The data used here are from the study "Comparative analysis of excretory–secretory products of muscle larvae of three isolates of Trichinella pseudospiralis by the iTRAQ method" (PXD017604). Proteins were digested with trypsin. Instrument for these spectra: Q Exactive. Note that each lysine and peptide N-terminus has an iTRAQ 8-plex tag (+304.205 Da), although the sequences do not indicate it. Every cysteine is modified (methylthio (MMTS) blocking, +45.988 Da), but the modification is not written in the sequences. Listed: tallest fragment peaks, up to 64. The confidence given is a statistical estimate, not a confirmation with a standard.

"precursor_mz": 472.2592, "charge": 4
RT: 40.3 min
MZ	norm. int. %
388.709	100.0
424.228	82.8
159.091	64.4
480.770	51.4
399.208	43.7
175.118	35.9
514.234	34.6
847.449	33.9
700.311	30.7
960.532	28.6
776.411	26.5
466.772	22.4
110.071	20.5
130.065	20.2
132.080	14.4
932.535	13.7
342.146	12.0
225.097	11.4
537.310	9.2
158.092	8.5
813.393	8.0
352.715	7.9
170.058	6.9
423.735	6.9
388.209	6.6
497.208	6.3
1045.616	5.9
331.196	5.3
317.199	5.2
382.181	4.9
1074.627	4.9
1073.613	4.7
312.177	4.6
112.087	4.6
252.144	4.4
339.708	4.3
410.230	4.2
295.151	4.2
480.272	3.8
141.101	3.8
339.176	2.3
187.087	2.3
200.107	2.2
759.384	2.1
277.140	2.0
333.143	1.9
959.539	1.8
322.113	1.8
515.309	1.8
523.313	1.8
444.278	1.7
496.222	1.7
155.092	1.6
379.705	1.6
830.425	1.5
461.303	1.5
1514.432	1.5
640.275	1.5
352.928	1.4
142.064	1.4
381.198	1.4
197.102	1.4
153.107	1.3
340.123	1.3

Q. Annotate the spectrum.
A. 175.118 = y1, 312.177 = y2, 399.208 = y3, 200.107 = y3(2+), 514.234 = y4, 700.311 = y5, 813.393 = y6, 461.303 = b1, 331.196 = b3(2+), 776.411 = b4, 388.709 = b4(2+), 847.449 = b5, 424.228 = b5(2+), 960.532 = b6, 480.770 = b6(2+), 1073.613 = b7, 537.310 = b7(2+), 158.092 = y1-NH3, 295.151 = y2-NH3, 381.198 = y3-H2O, 382.181 = y3-NH3, 496.222 = y4-H2O, 497.208 = y4-NH3, 342.146 = y5-NH3(2+), 759.384 = b4-NH3, 379.705 = b4-H2O(2+), 830.425 = b5-NH3, 932.535 = a6, 1045.616 = a7, 197.102 = SH-CO internal, 225.097 = SH internal, 322.113 = N(+0.98)SH-H2O internal, 340.123 = N(+0.98)SH internal, 110.071 = Imm-H, 112.087 = Imm-R-NH3, 159.091 = Imm-W

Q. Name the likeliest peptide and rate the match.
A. RAEDALLLWN(+0.98)SHR
Match confidence: 0.99
Other possibilities: none

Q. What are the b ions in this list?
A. b1, b3, b4, b5, b6 and b7.

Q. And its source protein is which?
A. Uncharacterized protein (T4B_3451, A0A0V1IHH8), residues 59 to 71; the same sequence is also encoded elsewhere (other genes: 4).

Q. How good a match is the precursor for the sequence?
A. Calculated m/z: 472.2601; error: -1.9 ppm.